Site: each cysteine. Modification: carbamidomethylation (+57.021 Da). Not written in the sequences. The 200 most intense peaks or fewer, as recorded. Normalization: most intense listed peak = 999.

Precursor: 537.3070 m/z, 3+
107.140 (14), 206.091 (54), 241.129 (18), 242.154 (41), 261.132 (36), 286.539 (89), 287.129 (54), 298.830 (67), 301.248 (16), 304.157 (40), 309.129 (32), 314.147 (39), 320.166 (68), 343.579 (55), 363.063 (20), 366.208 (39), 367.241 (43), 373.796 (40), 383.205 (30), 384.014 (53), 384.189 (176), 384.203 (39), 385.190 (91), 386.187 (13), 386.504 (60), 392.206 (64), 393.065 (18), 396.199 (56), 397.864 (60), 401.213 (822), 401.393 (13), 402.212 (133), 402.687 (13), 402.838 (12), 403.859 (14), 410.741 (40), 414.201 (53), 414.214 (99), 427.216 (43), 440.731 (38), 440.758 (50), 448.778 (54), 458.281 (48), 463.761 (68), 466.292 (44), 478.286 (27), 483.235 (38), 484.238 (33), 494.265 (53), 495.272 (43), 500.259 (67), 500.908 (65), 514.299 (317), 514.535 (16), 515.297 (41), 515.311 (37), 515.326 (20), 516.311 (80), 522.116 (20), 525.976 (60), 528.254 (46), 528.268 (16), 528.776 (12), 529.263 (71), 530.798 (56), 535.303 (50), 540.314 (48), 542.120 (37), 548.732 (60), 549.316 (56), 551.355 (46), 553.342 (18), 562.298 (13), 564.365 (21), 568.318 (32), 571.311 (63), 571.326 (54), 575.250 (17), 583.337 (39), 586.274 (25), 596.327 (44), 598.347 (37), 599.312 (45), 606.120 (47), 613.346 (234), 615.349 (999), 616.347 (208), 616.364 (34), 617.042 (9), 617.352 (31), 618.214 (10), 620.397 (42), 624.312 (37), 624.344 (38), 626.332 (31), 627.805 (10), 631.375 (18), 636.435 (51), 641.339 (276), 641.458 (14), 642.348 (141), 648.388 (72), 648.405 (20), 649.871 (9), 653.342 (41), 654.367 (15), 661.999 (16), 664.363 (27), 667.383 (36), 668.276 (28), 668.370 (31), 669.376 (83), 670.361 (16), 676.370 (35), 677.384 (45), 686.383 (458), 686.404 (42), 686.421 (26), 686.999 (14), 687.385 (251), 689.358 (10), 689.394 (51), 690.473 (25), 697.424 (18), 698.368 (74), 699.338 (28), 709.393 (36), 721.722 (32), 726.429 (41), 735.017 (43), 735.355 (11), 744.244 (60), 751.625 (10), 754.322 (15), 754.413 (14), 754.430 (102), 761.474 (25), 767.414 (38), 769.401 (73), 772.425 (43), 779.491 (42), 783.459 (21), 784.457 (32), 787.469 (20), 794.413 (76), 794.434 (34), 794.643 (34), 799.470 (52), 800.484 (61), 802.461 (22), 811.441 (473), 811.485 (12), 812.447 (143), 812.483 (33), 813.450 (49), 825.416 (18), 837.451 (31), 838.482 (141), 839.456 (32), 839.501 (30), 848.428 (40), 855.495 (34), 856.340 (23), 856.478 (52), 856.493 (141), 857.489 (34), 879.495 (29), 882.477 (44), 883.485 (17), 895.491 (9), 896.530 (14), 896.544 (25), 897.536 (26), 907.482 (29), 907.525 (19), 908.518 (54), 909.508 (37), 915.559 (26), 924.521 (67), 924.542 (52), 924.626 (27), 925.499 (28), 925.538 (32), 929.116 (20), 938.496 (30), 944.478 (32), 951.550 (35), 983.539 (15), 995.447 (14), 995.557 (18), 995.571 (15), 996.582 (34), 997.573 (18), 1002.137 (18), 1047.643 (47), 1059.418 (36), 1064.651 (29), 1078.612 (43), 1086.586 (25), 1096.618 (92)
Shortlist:
- YLHNLLGLATLPER [99%]
Mods: none
Mass error: +0.2 ppm
Intensity explained: 49%
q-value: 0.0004
Protein: Glucagon receptor (GCGR, P47871)
Residues: 248-261
Protein's organism: Homo sapiens
Neutral mass: 1608.899 Da
Order not shown by the fragments: Y1-L2, E13-R14
Assignments:
* 615.349 = y5
* 401.213 = y3
* 811.441 = b7
* 686.383 = y6
* 514.299 = y4
* 641.339 = b5
* 613.346 = a5
* 616.347 = y5 13C
* 384.189 = y3-NH3
* 812.447 = b7 13C
* 642.348 = b5 13C
* 838.482 = y8-H2O
* 856.493 = y8
* 754.430 = b6
* 414.214 = b3
* 1096.618 = b10
* 385.190 = y3-NH3 13C
* 794.413 = b7-NH3
* 500.259 = a4
* 924.521 = b8
* 396.199 = b3-H2O
* 799.470 = y7
* 813.450 = b7 13C2
* 528.254 = b4
* 1078.612 = b10-H2O
* 726.429 = a6
* 304.157 = y2
* 624.312 = b5-NH3
* 667.383 = y12++
* 709.393 = b13-H2O++
* 951.550 = y9-H2O
* 857.489 = y8 13C
* 839.456 = y8-NH3
* 617.352 = y5 13C2
* 668.370 = y6-H2O
* 383.205 = y3-H2O
* 1064.651 = y10-H2O
* 995.571 = b9
* 896.530 = a8

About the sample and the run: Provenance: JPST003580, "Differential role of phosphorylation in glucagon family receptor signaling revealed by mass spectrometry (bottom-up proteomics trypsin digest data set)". The analysed material came from Homo sapiens. The study asks which C-terminal tail residues of glucagon-family class B1 GPCRs (GCGR, GIPR, GLP-1R) become phosphorylated after agonist stimulation. In this bottom-up dataset, HEK293-derived cells transiently expressing FLAG-tagged GCGR or GIPR were stimulated for 10 min with 1 µM native peptide agonist or DMSO vehicle. In a further GCGR experiment, cells were treated with a biotinylated agonist or antagonist and the receptor was enriched on streptavidin. Receptors were immunoprecipitated or enriched and digested with trypsin for phosphopeptide quantification. Recorded for this sample: strain: FreeStyle 293-F; material: cells; treatment: glucagon (1-29); dose: 1 µM; time: 10 min. Enzyme used for proteolysis: trypsin.